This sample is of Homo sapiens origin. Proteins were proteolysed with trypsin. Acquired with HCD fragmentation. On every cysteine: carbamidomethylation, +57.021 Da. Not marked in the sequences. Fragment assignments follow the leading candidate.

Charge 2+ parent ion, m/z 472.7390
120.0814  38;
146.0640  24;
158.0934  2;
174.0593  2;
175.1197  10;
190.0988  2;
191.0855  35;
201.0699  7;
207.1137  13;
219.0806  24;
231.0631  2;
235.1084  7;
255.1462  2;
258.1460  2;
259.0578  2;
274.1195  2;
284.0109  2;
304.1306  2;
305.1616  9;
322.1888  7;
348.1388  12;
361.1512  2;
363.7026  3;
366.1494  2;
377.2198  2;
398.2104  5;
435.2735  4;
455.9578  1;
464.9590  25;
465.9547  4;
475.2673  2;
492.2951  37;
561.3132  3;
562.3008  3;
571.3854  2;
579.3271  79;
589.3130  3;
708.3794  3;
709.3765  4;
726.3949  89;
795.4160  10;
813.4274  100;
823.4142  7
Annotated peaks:
120.0814 → imm(F)
158.0934 → y1-NH3
175.1197 → y1
191.0855 → a2
201.0699 → b2-H2O
207.1137 → SF-CO internal
219.0806 → b2
235.1084 → SF internal
258.1460 → SGI internal
305.1616 → y2-NH3
322.1888 → y2
348.1388 → b3-H2O
363.7026 → y6++
366.1494 → b3
398.2104 → y7-H2O++
435.2735 → y3
475.2673 → y4-NH3
492.2951 → y4
561.3132 → y5-H2O
562.3008 → y5-NH3
579.3271 → y5
708.3794 → y6-H2O
709.3765 → y6-NH3
726.3949 → y6
795.4160 → y7-H2O
813.4274 → y7
ID: MSFSGIFR - 99%
Modifications: none
Chemical formula: C43H65N11O11S
Monoisotopic mass: 943.4586 Da
Cleavages seen: 7 of 7
From protein: 5'-AMP-activated protein kinase subunit gamma-2 (PRKAG2, Q9UGJ0)
Protein's organism: Homo sapiens
Observed mass: 943.463 Da